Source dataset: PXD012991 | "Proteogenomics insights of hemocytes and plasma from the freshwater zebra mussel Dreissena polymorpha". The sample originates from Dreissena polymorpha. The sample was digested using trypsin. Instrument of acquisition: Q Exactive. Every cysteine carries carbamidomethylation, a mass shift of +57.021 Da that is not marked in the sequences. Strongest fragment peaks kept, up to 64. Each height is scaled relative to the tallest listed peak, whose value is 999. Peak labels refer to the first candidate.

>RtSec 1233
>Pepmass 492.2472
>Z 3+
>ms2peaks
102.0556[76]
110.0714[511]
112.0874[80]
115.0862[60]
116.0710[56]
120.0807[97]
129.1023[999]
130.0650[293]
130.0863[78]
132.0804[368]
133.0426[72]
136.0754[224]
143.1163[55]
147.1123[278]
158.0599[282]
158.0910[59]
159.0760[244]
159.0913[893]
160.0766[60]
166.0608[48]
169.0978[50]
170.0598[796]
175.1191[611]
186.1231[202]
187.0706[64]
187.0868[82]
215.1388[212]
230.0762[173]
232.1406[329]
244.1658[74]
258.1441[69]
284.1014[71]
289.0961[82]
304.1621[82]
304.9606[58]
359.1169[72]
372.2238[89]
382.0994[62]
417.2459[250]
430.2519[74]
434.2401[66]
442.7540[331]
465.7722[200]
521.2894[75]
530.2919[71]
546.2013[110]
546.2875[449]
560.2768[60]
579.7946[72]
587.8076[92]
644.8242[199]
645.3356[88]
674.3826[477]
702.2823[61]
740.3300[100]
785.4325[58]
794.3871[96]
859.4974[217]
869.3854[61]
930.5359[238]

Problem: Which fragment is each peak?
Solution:
mz,ion
175.1191,y1 +R
304.1621,y2 +E
417.2459,y3 +I
546.2875,y4 +E
674.3826,y5 +K
859.4974,y7 +GK
430.2519,y7^2+
930.5359,y8 +A
465.7722,y8^2+
530.2919,y9^2+ +E
587.8076,y10^2+ +D
644.8242,y11^2+ +N
158.0910,y1-NH3
521.2894,y9-H2O^2+
284.1014,b2-NH3
359.1169,int(NDE)
102.0556,E immonium
112.0874,R-NH3 immonium
159.0913,W immonium

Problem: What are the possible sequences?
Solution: WNDEAGKKEIER, confident

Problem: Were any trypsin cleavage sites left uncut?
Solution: missed=2; after K7 and K8.

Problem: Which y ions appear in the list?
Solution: y1, y2, y3, y4, y5, y7, y8, y9, y10 and y11.

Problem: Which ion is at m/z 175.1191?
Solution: Peak at m/z 175.1191, assigned y1: the last residue (R), charge 1+.

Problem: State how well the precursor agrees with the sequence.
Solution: m/z calculated: 492.2477. Resulting error: -1.0 ppm.